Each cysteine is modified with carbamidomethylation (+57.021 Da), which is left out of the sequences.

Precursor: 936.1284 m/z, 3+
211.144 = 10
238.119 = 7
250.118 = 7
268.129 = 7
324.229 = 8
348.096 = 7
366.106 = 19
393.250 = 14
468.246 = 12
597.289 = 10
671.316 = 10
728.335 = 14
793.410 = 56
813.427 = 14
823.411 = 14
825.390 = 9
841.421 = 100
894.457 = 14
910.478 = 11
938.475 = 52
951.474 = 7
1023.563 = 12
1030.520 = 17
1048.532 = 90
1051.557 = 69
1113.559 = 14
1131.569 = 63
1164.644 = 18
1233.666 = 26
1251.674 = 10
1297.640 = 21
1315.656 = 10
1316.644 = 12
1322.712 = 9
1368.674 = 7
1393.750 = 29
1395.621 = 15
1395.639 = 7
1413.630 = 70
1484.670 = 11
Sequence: LGHSEFGLPILSAAPST(ph)PGTPVESSFK (0.90); LGHSEFGLPILSAAPS(ph)TPGTPVESSFK (0.05)
The fragments leave the site open.
Formula: C124H193N30O42P
Monoisotopic mass: 2805.3626 Da
Error: +0.3 ppm
Observed mass: 2805.363 Da
Stretches of unproven order: L1-F6, P15-T17, P21-V22, S24-K27
Explained peaks (best match):
ion	m/z
y4	468.246
y5	597.289
y7	793.410
y8	894.457
y9	951.474
y10	1048.532
y13	1413.630
y14	1484.670
b6	671.316
b7	728.335
b8	841.421
b9	938.475
b10	1051.557
b11	1164.644
b12	1251.674
b13	1322.712
b14	1393.750
y10-18	1030.520
y11-98	1131.569
y13-98	1315.656
y13-18	1395.621
b8-18	823.411
b12-18	1233.666
a8	813.427
a9	910.478
a10	1023.563
int LP	211.144
int LPI	324.229
int PST(ph)-18	348.096
int PST(ph)	366.106

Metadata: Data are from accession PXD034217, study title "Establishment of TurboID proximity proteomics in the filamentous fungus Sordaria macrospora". Sample organism: Sordaria macrospora. Sample details: material: mycelium; medium: Sordaria Westergaard's medium with 50 nM biotin and 40 mg/L arginine; time: 4 days growth; treatment: biotin boost 10 µM, 30 min; extract: biotin affinity purification (Strep-Tactin). Peptides were generated by digestion with trypsin. MS used: Q Exactive HF. Charge deconvolution was applied to those fragments whose charge was readable.